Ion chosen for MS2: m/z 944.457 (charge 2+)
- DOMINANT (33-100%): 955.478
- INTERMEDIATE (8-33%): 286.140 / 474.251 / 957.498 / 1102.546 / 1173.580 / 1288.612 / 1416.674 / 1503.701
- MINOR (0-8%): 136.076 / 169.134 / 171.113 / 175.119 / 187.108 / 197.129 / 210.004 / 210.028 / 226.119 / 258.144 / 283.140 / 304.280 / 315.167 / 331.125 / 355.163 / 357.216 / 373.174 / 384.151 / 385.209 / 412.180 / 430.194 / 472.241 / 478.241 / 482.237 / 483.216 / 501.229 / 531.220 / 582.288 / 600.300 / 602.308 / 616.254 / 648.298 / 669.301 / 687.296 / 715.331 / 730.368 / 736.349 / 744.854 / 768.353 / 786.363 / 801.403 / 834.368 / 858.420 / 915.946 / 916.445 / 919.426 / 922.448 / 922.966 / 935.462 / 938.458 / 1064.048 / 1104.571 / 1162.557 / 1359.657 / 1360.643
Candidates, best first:
#1 VADVSGADAFPGAQQPAMR | confident, 99%
Modifications: none
Chemical formula: C80H126N24O27S
Monoisotopic mass: 1886.8945 Da
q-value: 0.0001
Protein: Thioredoxin domain-containing protein (TGGT1_269950, S7V464)
Residues: 446-464
Taxon: Toxoplasma gondii
Neutral mass: 1886.899 Da
Order not fixed by the main ion series: V1-A2, P16-M18
Fragment matches:
mz,ion
955.478,y9
1102.546,y10
286.140,b3
1288.612,y12
1503.701,y15
1173.580,y11
1416.674,y14
474.251,y4
357.216,a4
187.108,internal-VS
1359.657,y13
786.363,b9
602.308,y5
730.368,y6
175.119,y1
858.420,y8
938.458,y9-17
600.300,b7
768.353,b9-18
171.113,b2
715.331,b8
582.288,b7-18
478.241,y9^2
373.174,internal-ADVS
385.209,b4
331.125,internal-SGAD
226.119,internal-QP
258.144,a3
482.237,internal-PGAQQ
472.241,b5
315.167,internal-VSGA
801.403,y7

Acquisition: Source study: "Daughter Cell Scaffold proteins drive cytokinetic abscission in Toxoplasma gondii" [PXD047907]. The sample was sourced from Toxoplasma gondii GT1. The study characterises Daughter Cell Scaffold proteins (DCS1, DCS2, PP2A-B2/DCS3) needed for cytokinetic abscission in Toxoplasma gondii tachyzoites. HA-tagged auxin-degradable strains and the parental Tir1 strain were used in anti-HA co-immunoprecipitations, with input and bound fractions analysed by mass spectrometry to find interacting partners. Sample conditions: material: tachyzoites. Digested with trypsin. These spectra were measured on Q Exactive.